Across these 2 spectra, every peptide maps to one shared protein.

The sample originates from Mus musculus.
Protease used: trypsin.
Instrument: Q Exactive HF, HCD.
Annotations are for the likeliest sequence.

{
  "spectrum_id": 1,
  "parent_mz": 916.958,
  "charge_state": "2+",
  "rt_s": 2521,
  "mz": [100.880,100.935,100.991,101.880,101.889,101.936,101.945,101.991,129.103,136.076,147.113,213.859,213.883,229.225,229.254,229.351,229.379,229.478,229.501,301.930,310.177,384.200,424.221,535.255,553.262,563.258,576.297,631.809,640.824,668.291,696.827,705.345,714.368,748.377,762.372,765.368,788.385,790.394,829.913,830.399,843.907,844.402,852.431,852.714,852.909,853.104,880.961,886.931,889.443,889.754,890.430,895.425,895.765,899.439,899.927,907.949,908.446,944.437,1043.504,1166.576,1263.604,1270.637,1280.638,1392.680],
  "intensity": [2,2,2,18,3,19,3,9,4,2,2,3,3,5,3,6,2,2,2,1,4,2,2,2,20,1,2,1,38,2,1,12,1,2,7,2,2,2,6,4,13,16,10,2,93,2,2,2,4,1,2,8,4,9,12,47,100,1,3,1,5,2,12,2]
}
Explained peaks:
* 908.446 = precursor-NH3++
* 907.949 = precursor-H2O++
* 640.824 = b10++
* 553.262 = y4
* 844.402 = b13++ isotope
* 843.907 = b13++
* 705.345 = b11++
* 1280.638 = b10
* 852.431 = y13++
* 762.372 = b12++
* 1263.604 = b10-NH3
* 129.103 = y1-H2O
* 310.177 = y2
* 1043.504 = y8
* 424.221 = y3
* 535.255 = y4-H2O
* 136.076 = immonium Y
* 790.394 = b6
* 668.291 = y5
* 1270.637 = y10
* 147.113 = y1
* 563.258 = b4
* 944.437 = y7
* 696.827 = b11-NH3++
Rank 1: EYNRARVYLDENYK (prob. 90%)

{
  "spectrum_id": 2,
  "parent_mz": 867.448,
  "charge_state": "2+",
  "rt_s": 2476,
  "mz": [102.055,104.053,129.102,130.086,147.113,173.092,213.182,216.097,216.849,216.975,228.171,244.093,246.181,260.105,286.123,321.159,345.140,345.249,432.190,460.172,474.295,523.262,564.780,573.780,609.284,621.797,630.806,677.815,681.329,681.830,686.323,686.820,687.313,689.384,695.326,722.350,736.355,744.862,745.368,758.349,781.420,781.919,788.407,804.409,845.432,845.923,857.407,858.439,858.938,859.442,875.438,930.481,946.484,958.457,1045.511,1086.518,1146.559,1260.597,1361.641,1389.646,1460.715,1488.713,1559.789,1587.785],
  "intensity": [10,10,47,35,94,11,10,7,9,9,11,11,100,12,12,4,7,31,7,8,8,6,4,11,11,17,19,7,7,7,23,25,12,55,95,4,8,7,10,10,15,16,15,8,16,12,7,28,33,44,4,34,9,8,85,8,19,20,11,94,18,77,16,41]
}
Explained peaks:
* 246.181 = y2
* 695.326 = b13++
* 1389.646 = b13
* 147.113 = y1
* 1045.511 = b10
* 1488.713 = b14
* 689.384 = y6
* 129.102 = y1-H2O
* 859.442 = b8
* 1587.785 = b15
* 130.086 = y1-NH3
* 930.481 = b9
* 858.938 = precursor-NH3++
* 345.249 = y3
* 858.439 = precursor-H2O++
* 686.820 = b13-NH3++
* 686.323 = b13-H2O++
* 1260.597 = b12
* 630.806 = b12++
* 1146.559 = b11
* 1460.715 = a14
* 621.797 = b12-H2O++
* 1559.789 = a15
* 788.407 = b7
* 260.105 = int. MQ
* 286.123 = b3-H2O
* 228.171 = y2-H2O
* 1361.641 = a13
* 244.093 = int. NE
* 573.780 = b11++
* 173.092 = b2
* 104.053 = immonium M
* 102.055 = immonium E
* 745.368 = b14++ isotope
* 946.484 = y9
* 736.355 = b14-NH3++
* 474.295 = y4
* 804.409 = y7
* 744.862 = b14++
* 345.140 = int. TNE
* 432.190 = b4
* 216.097 = int. TN
* 523.262 = b10++
* 875.438 = y8
* 564.780 = b11-H2O++
Rank 1: ATMQTVRAADTNEVVK (prob. 95%)

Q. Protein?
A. Inositol polyphosphate-5-phosphatase A (Inpp5a, Q7TNC9).

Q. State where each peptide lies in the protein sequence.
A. EYNRARVYLDENYK (83-96), ATMQTVRAADTNEVVK (250-265).

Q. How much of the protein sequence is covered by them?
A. Of the 412 residues in the protein, the peptides cover 30, or 7%.